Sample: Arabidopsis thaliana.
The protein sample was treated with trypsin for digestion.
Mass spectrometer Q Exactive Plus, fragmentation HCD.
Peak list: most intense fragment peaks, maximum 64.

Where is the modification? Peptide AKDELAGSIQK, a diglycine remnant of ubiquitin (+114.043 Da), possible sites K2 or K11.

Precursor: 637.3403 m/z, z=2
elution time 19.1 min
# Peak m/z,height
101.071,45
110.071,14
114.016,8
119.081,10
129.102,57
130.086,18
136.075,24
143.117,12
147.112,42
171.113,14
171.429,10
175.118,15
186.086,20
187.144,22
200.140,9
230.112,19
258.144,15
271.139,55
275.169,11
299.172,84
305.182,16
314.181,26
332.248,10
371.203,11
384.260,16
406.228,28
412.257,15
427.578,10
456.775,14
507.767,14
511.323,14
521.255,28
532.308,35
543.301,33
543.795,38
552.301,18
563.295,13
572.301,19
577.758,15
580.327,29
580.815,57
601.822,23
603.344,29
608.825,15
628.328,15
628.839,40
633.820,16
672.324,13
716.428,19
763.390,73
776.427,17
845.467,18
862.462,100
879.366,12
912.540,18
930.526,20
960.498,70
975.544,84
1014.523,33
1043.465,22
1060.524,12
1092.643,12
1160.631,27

For y1 at 147.112, y5 at 532.308 and y9 at 960.498, K2 gives a match and placement on K11 gives none. Position of the modification: K2. Written out: AK(+114.04)DELAGSIQK.

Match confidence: 99%
Peak annotations: y1 +K 147.112 | y2 +Q 275.169 | y5 +GSI 532.308 | y6 +A 603.344 | y7 +L 716.428 | y8 +E 845.467 | y9 +D 960.498 | y10 2+ +K(+114.04) 601.822 | b2 +AK(+114.04) 314.181 | y1-H2O 129.102 | y1-NH3 130.086 | y2-NH3 258.144 | precursor-H2O 2+ 628.328 | Q immonium 101.071